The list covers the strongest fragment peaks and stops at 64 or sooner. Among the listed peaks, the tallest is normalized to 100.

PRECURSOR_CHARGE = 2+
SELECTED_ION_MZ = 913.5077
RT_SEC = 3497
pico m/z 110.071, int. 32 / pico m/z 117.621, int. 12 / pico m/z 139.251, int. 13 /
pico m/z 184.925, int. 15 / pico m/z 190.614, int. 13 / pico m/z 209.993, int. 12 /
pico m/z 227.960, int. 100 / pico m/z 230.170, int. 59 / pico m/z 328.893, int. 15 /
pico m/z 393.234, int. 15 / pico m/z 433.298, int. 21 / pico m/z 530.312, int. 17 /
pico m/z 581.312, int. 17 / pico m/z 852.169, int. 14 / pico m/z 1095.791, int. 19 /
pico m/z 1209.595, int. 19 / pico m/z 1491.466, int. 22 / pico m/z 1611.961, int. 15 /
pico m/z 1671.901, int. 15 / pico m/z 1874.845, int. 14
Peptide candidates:
* (+229.16)-YTSLSAGGENLAGK(+229.16) (probable)
Elemental formula: C74[13C]8H134N18[15N]2O26
Bonds covered: 4 of 13
Source protein: Heat shock protein 75 kDa, mitochondrial (Trap1, A1Z6L9)
Protein's organism: Drosophila melanogaster
Measured neutral mass: 1825.001 Da
Order taken from the database: T2-S3, L4-N10, L11-A12, G13-K14
Assignments: 230.170 (cleaved tag), 393.234 (b1), 433.298 (y2), 581.312 (b3), 1209.595 (b10)

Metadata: This one is from Drosophila melanogaster. Experimental condition: material: embryos; time: 18-24 h after egg laying; extract: anti-HA immunoprecipitation; mixed conditions: BRWD3-HA IP and Oregon-R control IP, 3 replicates each. The enzyme used for digestion was trypsin. Instrument: Orbitrap Fusion (fragmentation by HCD).